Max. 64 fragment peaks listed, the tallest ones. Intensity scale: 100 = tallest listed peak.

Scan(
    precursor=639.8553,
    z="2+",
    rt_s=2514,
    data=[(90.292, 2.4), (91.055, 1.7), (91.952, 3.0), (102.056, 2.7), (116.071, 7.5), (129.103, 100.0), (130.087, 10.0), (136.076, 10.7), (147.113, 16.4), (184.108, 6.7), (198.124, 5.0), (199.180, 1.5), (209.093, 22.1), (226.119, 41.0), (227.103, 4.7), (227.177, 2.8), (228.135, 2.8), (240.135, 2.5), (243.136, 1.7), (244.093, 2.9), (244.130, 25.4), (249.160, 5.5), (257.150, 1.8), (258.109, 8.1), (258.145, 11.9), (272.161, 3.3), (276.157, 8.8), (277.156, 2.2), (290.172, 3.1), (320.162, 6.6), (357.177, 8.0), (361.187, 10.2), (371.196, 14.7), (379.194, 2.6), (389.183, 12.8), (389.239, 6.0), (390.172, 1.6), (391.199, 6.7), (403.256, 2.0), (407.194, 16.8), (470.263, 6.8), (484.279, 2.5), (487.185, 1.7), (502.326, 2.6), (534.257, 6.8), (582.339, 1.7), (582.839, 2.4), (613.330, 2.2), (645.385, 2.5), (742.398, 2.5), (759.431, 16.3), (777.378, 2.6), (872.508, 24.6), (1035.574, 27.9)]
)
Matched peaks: y1 at 147.113 | y2 at 276.157 | y3 at 389.239 | y4 at 502.326 | y5 at 645.385 | y6 at 759.431 | y7 at 872.508 | y8 at 1035.574 | y9 2+ at 582.339 | b2 at 244.130 | b3 at 407.194 | b6 at 777.378 | y1-H2O at 129.103 | y1-NH3 at 130.087 | y2-H2O at 258.145 | y6-NH3 at 742.398 | b2-H2O at 226.119 | b2-NH3 at 227.103 | b3-H2O at 389.183 | b3-NH3 at 390.172 | a3 at 379.194 | int LL-CO at 199.180 | int LL at 227.177 | int IN at 228.135 | int LE at 243.136 | int YI-CO at 249.160 | int E[+14.0157]L at 257.150 | int NE[+14.0157] at 258.109 | int YI at 277.156 | int INE[+14.0157] at 371.196 | int YIN at 391.199 | int INE[+14.0157]L at 484.279 | int YINE[+14.0157] at 534.257 | imm E at 102.056 | imm Y at 136.076 | y9 2+ isotope at 582.839
Best candidate: DKYINE[+14.0157]LLEK (prob. 90%)
Monoisotopic mass: 1277.6867 Da | Precursor mass error: +7.3 ppm | Bond coverage: 9 of 9 | Organism: Dictyostelium discoideum

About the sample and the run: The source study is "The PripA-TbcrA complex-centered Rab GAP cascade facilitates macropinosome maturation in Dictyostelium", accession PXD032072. Sample source (organism): Dictyostelium discoideum. enzyme=trypsin. Mass spectrometer: Q Exactive. Fragmentation method: HCD.